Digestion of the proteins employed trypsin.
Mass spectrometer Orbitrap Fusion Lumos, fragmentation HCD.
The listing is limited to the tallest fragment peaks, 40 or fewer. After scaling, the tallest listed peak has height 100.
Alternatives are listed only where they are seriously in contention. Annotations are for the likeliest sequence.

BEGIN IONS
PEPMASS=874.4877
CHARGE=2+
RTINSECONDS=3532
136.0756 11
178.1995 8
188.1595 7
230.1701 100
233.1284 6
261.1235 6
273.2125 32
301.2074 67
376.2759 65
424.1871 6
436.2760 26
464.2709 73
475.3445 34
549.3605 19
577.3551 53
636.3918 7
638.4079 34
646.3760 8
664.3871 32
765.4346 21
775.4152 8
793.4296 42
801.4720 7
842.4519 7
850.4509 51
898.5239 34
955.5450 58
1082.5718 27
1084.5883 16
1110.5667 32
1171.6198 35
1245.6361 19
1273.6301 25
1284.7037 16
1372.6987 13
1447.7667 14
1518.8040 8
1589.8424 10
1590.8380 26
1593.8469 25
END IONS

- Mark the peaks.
  - 376.2759: y1
- 475.3445: y2
- 638.4079: y3
- 801.4720: y4
- 898.5239: y5
- 955.5450: y6
- 1084.5883: y7
- 1171.6198: y8
- 1284.7037: y9
- 1447.7667: y10
- 301.2074: b1
- 464.2709: b2
- 577.3551: b3
- 664.3871: b4
- 793.4296: b5
- 850.4509: b6
- 1110.5667: b8
- 1273.6301: b9
- 1372.6987: b10
- 646.3760: b4-H2O
- 775.4152: b5-H2O
- 273.2125: a1
- 436.2760: a2
- 549.3605: a3
- 636.3918: a4
- 765.4346: a5
- 1082.5718: a8
- 1245.6361: a9
- 233.1284: PY-CO internal
- 261.1235: PY internal
- 424.1871: PYY internal
- 136.0756: Y immonium
- 230.1701: intact tag

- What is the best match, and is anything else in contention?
  [+229.1629]-AYLSEGPYYVK[+229.1629] (very high, 99%)